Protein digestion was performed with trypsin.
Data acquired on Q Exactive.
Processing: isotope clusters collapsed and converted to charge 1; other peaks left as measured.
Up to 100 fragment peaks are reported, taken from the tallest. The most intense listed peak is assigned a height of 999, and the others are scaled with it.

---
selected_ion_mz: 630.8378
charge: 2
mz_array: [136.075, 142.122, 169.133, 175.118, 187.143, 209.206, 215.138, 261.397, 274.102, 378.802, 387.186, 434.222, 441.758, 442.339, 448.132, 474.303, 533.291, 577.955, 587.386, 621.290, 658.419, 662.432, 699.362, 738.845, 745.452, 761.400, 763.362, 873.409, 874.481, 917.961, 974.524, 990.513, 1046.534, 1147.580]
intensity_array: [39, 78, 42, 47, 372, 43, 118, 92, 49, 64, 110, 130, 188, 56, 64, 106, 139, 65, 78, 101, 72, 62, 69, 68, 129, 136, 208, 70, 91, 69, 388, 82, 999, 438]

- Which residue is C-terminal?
  K = lysine.

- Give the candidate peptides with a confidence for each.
  ITGDLEVVSAEK
Conf.: near certain, 99%

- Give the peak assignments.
  a(2) 187.14
b(2) 215.14
internal TGD 274.10
b(4) 387.19
y(4) 434.22
y(5) 533.29
y(7) 761.40
y(8) 874.48
y(10) 1046.53
y(11) 1147.58

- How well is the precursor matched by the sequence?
  Theory gives m/z 630.8377; the error is then +0.1 ppm.